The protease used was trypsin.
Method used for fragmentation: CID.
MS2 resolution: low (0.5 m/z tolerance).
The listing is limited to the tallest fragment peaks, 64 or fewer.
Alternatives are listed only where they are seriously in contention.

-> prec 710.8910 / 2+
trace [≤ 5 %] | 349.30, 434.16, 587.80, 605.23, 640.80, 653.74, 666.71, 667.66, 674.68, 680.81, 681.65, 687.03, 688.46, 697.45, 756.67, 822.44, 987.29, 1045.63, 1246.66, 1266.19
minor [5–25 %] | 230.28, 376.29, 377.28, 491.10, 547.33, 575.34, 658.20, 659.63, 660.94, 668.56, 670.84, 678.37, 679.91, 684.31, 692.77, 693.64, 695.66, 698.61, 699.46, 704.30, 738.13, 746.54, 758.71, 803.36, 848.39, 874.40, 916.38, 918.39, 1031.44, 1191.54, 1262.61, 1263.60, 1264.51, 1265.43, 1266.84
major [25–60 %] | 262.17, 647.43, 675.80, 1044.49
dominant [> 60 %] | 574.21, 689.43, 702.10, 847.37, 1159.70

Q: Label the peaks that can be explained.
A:
m/z 262.17: y2
m/z 574.21: y5
m/z 689.43: y6
m/z 746.54: y7
m/z 874.40: y8
m/z 1044.49: y10
m/z 377.28: b1
m/z 434.16: b2
m/z 547.33: b3
m/z 847.37: b6
m/z 918.39: b7
m/z 1031.44: b8
m/z 1159.70: b9
m/z 1246.66: b10
m/z 349.30: a1
m/z 647.43: a4
m/z 702.10: precursor-H2O++
m/z 575.34: y5 13C
m/z 848.39: b6 13C
m/z 1045.63: y10 13C

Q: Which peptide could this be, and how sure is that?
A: (+229.16)-FGLQGDALQSR
Assignment confidence: 0.99

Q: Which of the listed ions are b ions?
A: b1, b2, b3, b6, b7, b8, b9 and b10.

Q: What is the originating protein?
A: PDZ domain-containing protein 4 (Pdzd4, Q9QY39), residues 320 to 330.

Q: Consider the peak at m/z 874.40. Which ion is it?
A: Ion y8 is the peak at m/z 874.40: the last 8 residues (QGDALQSR), charge 1+.